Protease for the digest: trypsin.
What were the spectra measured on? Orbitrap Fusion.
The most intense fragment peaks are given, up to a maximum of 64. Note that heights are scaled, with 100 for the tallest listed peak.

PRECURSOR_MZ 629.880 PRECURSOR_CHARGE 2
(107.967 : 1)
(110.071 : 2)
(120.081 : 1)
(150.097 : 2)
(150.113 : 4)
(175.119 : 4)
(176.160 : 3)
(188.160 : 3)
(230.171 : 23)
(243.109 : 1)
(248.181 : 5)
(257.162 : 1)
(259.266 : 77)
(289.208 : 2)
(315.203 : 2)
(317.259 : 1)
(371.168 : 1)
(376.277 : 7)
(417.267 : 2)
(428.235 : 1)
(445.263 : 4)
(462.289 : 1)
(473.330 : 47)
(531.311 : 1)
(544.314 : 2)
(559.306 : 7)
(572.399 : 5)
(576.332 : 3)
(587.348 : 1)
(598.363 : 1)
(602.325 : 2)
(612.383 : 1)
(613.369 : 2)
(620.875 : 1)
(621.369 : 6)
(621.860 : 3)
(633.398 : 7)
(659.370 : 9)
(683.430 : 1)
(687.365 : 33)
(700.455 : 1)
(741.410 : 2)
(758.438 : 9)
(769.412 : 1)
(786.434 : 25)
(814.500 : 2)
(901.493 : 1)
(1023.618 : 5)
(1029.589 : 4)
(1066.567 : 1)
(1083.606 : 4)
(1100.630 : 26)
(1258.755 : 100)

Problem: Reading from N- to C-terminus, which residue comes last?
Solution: The residue is lysine (K).

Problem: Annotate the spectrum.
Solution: 376.277 (y1 +K(+229.16)), 473.330 (y2 +P), 572.399 (y3 +V), 700.455 (y4 +Q), 814.500 (y5 +N), 445.263 (b2 +(+229.16)-SQ), 559.306 (b3 +N), 687.365 (b4 +Q), 786.434 (b5 +V), 683.430 (y4-NH3), 428.235 (b2-NH3), 769.412 (b5-NH3), 289.208 (a1), 417.267 (a2), 531.311 (a3), 659.370 (a4), 758.438 (a5), 620.875 (p-H2O++), 621.369 (p-NH3++), 1258.755 (p), 371.168 (internal-QNQ), 230.171 (whole tag)

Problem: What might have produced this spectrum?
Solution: (+229.16)-SQNQVPK(+229.16)
Assignment confidence: 99%

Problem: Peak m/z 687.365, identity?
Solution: The peak at m/z 687.365 is b4: the first 4 residues (SQNQ), charge 1+.

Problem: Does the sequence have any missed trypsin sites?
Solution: It has none.

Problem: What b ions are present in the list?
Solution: b2, b3, b4 and b5.

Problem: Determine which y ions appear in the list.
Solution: y1, y2, y3, y4 and y5.